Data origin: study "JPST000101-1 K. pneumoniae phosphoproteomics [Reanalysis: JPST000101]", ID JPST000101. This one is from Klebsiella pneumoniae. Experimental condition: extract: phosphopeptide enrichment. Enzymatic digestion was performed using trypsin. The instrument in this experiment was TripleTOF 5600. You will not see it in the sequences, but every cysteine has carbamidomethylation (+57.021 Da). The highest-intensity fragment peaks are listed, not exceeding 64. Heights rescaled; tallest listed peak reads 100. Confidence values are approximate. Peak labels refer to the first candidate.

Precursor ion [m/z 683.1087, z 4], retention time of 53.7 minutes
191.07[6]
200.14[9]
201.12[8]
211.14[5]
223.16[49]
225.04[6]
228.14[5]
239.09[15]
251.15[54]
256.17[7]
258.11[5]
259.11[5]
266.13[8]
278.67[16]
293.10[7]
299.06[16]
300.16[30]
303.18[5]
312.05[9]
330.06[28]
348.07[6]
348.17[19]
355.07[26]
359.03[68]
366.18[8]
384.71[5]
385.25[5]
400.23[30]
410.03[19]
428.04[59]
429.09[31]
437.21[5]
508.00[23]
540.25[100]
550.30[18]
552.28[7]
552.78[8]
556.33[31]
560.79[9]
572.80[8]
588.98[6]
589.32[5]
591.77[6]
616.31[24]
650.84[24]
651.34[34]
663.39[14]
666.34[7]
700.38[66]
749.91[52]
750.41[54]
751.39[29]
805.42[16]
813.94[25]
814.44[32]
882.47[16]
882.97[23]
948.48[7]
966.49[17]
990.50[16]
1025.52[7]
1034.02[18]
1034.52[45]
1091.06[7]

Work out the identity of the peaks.
* 200.14 = internal QV-CO
* 201.12 = internal LS
* 223.16 = a2
* 228.14 = internal QV
* 251.15 = b2
* 256.17 = internal VVG
* 266.13 = internal HQ
* 278.67 = y5++
* 300.16 = internal LDA
* 303.18 = y3
* 348.17 = b3-H2O
* 366.18 = b3
* 384.71 = y7++
* 385.25 = internal ALLS
* 400.23 = y4
* 437.21 = b4
* 550.30 = b5
* 552.28 = b10++
* 556.33 = y5
* 572.80 = y10++
* 616.31 = b11++
* 650.84 = y12++
* 651.34 = y12++ isotope
* 663.39 = b6
* 700.38 = y13++
* 749.91 = y14++
* 750.41 = b7
* 751.39 = y7-NH3
* 805.42 = y15-NH3++
* 813.94 = y15++
* 814.44 = y15++ isotope
* 882.47 = y16++
* 882.97 = y16++ isotope
* 948.48 = b9-H2O
* 966.49 = b9
* 990.50 = y18++
* 1025.52 = y19-NH3++
* 1034.02 = y19++

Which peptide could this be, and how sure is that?
1. HLDALLSSEHQVVGVFTQPDRPAGR - 0.99